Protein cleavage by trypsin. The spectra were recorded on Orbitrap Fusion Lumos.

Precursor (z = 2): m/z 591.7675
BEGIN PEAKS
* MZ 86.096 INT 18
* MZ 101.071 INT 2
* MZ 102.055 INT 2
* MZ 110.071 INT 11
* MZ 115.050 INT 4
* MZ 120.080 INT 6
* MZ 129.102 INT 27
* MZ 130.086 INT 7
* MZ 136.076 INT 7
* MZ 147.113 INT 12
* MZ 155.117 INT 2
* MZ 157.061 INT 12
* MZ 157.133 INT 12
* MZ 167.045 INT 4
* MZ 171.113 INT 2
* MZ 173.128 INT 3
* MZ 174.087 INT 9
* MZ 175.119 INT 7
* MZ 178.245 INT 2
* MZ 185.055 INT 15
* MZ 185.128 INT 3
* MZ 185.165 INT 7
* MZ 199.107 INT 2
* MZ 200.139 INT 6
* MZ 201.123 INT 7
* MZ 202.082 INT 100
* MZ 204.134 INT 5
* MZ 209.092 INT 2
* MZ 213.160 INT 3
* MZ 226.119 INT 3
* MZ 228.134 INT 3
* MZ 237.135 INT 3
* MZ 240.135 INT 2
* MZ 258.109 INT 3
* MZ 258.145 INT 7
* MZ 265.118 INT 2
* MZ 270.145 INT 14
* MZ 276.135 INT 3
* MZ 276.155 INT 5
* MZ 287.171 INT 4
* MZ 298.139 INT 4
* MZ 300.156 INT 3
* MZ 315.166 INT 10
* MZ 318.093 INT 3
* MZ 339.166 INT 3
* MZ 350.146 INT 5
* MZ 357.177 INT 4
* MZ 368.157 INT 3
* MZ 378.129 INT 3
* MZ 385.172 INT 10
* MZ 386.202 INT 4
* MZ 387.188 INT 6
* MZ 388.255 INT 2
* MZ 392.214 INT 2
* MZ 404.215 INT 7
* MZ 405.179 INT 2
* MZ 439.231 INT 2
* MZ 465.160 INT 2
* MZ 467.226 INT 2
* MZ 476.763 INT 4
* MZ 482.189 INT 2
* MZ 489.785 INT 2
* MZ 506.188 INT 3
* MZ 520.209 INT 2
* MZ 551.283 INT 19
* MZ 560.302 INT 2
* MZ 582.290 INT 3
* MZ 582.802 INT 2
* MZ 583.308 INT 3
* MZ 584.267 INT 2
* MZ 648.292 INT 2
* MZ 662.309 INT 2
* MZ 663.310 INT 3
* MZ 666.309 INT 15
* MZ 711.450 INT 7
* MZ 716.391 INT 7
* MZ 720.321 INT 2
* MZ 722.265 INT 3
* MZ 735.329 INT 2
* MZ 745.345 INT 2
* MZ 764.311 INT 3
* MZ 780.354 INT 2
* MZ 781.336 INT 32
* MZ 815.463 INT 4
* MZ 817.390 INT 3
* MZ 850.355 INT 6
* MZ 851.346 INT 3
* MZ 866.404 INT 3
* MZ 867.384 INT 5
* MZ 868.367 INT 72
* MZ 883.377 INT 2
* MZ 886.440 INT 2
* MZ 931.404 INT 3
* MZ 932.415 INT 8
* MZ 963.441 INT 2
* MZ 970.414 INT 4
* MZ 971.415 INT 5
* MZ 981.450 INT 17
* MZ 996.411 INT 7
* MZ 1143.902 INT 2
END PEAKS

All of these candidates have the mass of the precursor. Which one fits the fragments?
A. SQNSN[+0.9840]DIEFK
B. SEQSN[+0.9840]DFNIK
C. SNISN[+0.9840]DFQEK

C.

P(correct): 0.99
Peaks accounted for:
86.096,imm. L/I
101.071,imm. Q
102.055,imm. E
120.080,imm. F
129.102,y(1)-18
130.086,y(1)-17
147.113,y(1)
173.128,int. IS-28
174.087,a(2)
185.055,b(2)-17
200.139,int. NI-28
201.123,int. IS
202.082,b(2)
228.134,int. NI
258.109,int. QE
258.145,y(2)-18
276.135,int. FQ
276.155,y(2)
287.171,a(3)
298.139,b(3)-17
315.166,b(3)
318.093,int. SN[+0.9840]D
378.129,int. N[+0.9840]DF
385.172,b(4)-17
386.202,y(3)-18
387.188,y(3)-17
404.215,y(3)
405.179,int. FQE
465.160,int. SN[+0.9840]DF
506.188,int. N[+0.9840]DFQ
551.283,y(4)
666.309,y(5)
764.311,y(6)-17
781.336,y(6)
850.355,y(7)-18
851.346,y(7)-17
868.367,y(7)
963.441,y(8)-18
981.450,y(8)